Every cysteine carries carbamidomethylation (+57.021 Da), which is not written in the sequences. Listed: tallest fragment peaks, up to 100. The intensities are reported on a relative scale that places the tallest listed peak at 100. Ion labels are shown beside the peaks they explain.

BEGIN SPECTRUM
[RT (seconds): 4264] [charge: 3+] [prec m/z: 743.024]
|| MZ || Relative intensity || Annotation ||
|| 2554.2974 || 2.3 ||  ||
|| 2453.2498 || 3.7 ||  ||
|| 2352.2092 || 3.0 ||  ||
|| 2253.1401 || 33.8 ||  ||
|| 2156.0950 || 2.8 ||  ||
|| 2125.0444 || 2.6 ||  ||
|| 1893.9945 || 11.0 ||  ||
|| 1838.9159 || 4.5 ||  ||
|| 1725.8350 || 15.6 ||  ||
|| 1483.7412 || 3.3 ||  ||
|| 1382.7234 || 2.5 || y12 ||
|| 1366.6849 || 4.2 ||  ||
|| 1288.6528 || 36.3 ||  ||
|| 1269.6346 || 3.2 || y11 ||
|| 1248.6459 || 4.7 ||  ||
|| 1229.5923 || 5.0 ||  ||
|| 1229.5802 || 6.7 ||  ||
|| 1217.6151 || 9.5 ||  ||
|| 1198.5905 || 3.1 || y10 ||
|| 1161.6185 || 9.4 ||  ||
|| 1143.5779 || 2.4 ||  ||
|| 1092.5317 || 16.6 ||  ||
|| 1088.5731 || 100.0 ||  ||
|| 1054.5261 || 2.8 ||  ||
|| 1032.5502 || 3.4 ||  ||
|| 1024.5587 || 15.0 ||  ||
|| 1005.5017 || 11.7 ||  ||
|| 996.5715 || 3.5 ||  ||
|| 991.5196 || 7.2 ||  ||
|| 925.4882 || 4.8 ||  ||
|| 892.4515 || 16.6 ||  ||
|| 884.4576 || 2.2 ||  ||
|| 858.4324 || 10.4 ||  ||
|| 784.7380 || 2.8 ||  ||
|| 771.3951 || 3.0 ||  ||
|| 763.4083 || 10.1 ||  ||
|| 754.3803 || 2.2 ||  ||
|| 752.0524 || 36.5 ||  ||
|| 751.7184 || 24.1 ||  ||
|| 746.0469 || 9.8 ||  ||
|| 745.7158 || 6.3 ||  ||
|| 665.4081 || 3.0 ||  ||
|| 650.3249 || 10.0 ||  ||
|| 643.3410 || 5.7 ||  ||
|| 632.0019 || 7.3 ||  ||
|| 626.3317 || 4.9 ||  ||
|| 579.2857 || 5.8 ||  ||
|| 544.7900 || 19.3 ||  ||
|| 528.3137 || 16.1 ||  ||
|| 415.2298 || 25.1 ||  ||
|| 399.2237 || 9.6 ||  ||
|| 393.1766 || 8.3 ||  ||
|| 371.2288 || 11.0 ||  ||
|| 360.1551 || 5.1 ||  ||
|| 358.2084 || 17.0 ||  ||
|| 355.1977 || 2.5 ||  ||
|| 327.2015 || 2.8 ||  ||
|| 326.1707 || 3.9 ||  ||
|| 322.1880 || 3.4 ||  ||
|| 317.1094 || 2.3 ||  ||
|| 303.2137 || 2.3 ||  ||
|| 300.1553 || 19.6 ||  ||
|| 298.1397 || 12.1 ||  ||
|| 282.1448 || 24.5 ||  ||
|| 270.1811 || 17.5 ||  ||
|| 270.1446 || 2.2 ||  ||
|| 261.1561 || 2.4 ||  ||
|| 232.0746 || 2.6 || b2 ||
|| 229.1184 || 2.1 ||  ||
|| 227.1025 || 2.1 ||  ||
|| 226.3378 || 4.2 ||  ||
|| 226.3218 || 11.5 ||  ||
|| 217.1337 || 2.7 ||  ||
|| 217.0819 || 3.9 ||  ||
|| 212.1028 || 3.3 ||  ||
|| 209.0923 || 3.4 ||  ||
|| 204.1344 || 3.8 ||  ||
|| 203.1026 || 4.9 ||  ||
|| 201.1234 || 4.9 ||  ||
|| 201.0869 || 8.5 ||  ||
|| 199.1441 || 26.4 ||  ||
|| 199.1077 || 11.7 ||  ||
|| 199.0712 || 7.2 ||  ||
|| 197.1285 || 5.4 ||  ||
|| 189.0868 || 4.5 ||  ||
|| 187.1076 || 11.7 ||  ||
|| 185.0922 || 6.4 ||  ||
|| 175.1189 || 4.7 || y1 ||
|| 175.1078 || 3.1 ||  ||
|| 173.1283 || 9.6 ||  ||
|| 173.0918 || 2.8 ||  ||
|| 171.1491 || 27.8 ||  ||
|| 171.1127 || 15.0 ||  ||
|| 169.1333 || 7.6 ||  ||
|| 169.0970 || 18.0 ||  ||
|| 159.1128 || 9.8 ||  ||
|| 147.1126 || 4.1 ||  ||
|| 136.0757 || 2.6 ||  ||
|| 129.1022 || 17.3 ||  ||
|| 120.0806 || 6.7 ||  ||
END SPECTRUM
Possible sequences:
1. ACAEQDGILASAEQLHTAWR (90%)
Elemental formula: C94H147N29O32S | Theoretical neutral mass: 2226.0488 Da | Intensity explained: 2% | From protein: Hyaluronan and proteoglycan link protein 4 (Hapln4, A0ABK0LGA2) | Position in protein: 294-313 | Protein's organism: Rattus norvegicus | Neutral mass: 2226.050 Da

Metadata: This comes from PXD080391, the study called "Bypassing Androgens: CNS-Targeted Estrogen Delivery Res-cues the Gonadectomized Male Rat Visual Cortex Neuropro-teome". The sample was sourced from Rattus norvegicus. Conditions of this sample: strain: Brown Norway; material: visual cortex; treatment: orchiectomy. Enzymatic digestion was performed using trypsin. Source instrument: Orbitrap Exploris 480.